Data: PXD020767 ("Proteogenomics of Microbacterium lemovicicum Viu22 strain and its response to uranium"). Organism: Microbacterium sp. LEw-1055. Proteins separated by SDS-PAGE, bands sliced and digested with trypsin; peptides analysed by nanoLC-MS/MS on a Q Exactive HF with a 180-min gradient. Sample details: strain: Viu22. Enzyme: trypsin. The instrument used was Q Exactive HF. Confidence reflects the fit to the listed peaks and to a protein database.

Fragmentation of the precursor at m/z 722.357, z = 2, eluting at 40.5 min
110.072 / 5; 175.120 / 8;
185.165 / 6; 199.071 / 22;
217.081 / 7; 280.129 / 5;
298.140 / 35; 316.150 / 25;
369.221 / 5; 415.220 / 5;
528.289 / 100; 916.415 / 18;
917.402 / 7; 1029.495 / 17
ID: ESVVISADDPGAQR 90%
Modified residues: none
Chemical formula: C59H98N18O24
Monoisotopic mass: 1442.7001 Da
Explained intensity: 82%
Backbone bonds with an ion: 5 of 13
Fragment assignments:
- y1+ +R, 175.120
- y5+, 528.289
- y10+, 1029.495
- b2+ +ES, 217.081
- b3+ +V, 316.150
- b4+ +V, 415.220
- b2-H2O+, 199.071
- b3-H2O+, 298.140